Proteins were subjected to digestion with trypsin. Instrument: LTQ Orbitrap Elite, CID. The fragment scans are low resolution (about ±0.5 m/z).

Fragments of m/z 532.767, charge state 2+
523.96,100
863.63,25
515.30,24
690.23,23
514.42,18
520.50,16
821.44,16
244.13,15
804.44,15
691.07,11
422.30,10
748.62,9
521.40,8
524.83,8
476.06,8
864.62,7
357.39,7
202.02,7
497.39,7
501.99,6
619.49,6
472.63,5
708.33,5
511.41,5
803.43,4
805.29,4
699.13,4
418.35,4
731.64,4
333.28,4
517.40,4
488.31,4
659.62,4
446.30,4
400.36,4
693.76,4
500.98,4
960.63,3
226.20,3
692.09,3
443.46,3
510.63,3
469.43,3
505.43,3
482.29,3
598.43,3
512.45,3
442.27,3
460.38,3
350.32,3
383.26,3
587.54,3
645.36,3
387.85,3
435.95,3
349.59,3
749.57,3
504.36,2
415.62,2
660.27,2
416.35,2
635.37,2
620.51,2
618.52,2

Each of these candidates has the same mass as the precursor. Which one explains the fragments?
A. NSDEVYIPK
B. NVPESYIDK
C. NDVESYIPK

Which one? A, NSDEVYIPK. b and y ions matched in the spectrum: 11 for A, 3 for B and 7 for C.

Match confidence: very strong, 99%
Peaks accounted for:
244.13 y(2)
357.39 y(3)
446.30 b(4)
520.50 y(4)
523.96 parent-H2O^2+
619.49 y(5)
620.51 y(5) isotope
690.23 b(6)-H2O
691.07 b(6)-H2O isotope
708.33 b(6)
748.62 y(6)
749.57 y(6) isotope
803.43 b(7)-H2O
804.44 b(7)-NH3
805.29 b(7)-NH3 isotope
821.44 b(7)
863.63 y(7)
864.62 y(7) isotope